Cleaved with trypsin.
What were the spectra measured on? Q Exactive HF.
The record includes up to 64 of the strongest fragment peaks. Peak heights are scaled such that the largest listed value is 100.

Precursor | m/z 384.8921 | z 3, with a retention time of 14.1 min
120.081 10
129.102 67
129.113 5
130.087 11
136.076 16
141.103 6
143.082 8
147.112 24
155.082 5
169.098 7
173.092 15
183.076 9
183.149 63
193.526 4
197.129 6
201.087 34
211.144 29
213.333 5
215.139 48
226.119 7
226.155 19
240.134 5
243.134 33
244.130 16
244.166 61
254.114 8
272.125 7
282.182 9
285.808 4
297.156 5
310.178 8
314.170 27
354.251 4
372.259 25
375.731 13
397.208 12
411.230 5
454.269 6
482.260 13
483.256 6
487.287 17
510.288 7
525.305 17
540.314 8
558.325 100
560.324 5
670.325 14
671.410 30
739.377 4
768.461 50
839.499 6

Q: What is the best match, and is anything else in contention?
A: IEAAPVAEKPK
ID confidence: 99%

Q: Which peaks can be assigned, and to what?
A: 129.10 is y1-H2O; 130.09 is y1-NH3; 147.11 is y1; 215.14 is a2; 226.16 is y2-H2O; 240.13 is internal AAP; 243.13 is b2; 244.17 is y2; 254.11 is internal EAA-H2O; 272.13 is internal EAA; 314.17 is b3; 354.25 is y3-H2O; 372.26 is y3; 375.73 is y7-H2O²⁺; 397.21 is internal PVAE; 454.27 is a5; 482.26 is b5; 525.31 is internal PVAEK; 671.41 is y6; 768.46 is y7; 839.50 is y8